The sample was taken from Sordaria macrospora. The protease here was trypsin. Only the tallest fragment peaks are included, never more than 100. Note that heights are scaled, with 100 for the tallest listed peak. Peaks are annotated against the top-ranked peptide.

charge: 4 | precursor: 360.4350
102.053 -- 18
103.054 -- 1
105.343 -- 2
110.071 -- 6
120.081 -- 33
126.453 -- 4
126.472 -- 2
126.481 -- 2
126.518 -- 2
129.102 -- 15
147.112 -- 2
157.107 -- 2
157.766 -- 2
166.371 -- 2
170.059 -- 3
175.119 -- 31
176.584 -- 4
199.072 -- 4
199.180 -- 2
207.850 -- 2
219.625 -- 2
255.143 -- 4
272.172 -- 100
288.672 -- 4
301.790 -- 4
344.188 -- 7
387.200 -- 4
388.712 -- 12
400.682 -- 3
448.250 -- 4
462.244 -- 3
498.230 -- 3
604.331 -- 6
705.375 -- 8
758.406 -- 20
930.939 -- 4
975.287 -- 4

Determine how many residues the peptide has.
Residues: 13.

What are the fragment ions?
- immonium H, 110.071
- immonium F, 120.081
- y1-H2O, 157.107
- y1, 175.119
- y2-NH3, 255.143
- y2, 272.172
- b7-H2O²⁺, 344.188
- y3, 387.200
- b8²⁺, 388.712
- b9²⁺, 462.244
- y4-H2O, 498.230
- b6, 604.331
- b7, 705.375
- b8-H2O, 758.406

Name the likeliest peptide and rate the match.
GGRVPHTAFEDPR
ID confidence: 0.99
Could also be: none close